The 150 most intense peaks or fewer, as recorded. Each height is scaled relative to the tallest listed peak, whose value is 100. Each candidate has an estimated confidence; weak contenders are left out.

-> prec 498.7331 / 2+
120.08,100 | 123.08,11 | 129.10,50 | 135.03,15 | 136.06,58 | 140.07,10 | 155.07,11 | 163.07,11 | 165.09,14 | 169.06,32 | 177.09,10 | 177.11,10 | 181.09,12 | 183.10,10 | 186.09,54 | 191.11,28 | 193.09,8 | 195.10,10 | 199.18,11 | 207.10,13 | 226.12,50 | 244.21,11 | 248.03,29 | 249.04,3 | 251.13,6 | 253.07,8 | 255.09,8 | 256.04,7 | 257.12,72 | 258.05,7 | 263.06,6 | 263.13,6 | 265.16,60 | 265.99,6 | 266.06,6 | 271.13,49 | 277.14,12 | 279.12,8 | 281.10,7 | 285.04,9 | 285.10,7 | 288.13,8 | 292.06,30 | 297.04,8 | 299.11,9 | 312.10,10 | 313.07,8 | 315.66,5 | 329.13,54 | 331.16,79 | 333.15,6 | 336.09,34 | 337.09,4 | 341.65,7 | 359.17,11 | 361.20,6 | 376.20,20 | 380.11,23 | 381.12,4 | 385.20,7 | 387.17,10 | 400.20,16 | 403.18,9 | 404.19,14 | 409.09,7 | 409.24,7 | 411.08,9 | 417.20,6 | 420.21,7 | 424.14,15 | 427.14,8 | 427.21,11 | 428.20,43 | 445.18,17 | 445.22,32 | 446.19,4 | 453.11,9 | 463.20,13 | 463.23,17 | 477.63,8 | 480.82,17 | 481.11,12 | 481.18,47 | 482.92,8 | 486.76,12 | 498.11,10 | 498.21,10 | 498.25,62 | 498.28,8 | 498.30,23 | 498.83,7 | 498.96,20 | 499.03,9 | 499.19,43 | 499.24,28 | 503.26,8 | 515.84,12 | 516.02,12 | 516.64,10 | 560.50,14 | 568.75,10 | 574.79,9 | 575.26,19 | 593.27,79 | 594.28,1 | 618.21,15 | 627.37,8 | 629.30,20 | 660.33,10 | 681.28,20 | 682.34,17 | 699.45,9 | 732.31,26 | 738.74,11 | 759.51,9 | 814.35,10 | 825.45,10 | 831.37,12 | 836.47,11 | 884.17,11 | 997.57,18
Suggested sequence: GQAFPQCVF
P(correct): 0.99
Next best: none
Modified residues: none
Formula: C46H65N11O12S
Mass error: -1.8 ppm
Matched intensity: 28%
Cleavages seen: 6 of 8
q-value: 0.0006
From protein: Elongation factor 2 (EEF2, P13639)
Position in protein: 806-814
Protein's organism: Homo sapiens
Precursor neutral mass: 995.452 Da
Order taken from the database: G1-Q2, P5-Q6
Fragment assignments: imm(F) at 120.08 | y5 at 593.27 | b3 at 257.12 | y2 at 265.16 | int PQC at 329.13 | b2 at 186.09 | int PQCV at 428.20 | b2-NH3 at 169.06 | b7 at 732.31 | b6 at 629.30 | a4 at 376.20 | b4 at 404.19 | b8 at 831.37 | b4-NH3 at 387.17 | b8-NH3 at 814.35 | y5+i at 594.28

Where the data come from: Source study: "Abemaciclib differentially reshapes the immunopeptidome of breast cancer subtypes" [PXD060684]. Origin (species): Homo sapiens. Experimental condition: strain: CAMA-1; material: cell line; health: breast adenocarcinoma (HR+); treatment: abemaciclib. Digestion protocol: none (no protease). Spectra from LTQ FT.